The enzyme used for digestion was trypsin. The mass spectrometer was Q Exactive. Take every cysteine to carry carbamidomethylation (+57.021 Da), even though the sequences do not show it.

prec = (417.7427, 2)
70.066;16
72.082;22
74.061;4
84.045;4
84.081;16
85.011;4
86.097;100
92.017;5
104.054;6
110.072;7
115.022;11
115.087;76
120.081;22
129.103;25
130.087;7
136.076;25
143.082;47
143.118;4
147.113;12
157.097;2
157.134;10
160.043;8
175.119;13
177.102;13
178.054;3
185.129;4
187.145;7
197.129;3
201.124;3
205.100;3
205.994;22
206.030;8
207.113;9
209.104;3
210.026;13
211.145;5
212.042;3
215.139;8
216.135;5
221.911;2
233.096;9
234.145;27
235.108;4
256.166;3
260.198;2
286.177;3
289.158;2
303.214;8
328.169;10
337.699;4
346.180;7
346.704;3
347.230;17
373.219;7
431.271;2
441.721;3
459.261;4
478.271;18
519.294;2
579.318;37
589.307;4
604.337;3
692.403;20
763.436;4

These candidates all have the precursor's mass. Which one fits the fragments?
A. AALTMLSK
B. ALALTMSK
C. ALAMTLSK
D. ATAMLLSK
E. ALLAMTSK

Best fit: A
Number of matched b and y ions: 10 for A, 6 for B, 7 for C, 4 for D and 4 for E.

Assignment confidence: 99%
Explained peaks: [(147.113, "y1+ +K"), (234.145, "y2+ +S"), (347.230, "y3+ +L"), (478.271, "y4+ +M"), (579.318, "y5+ +T"), (692.403, "y6+ +L"), (346.704, "y6++"), (763.436, "y7+ +A"), (143.082, "b2+ +AA"), (256.166, "b3+ +L"), (129.103, "y1-H2O+"), (130.087, "y1-NH3+"), (216.135, "y2-H2O+"), (337.699, "y6-H2O++"), (373.219, "y7-H2O++"), (115.087, "a2+"), (157.134, "internal AL-CO"), (185.129, "internal AL"), (187.145, "internal LT-CO"), (197.129, "internal LT-H2O"), (201.124, "internal LS"), (205.100, "internal TM-CO"), (215.139, "internal LT"), (233.096, "internal TM"), (286.177, "internal ALT"), (328.169, "internal LTM-H2O"), (346.180, "internal LTM"), (459.261, "internal LTML"), (74.061, "imm T"), (84.081, "imm K-NH3"), (86.097, "imm L/I"), (104.054, "imm M")]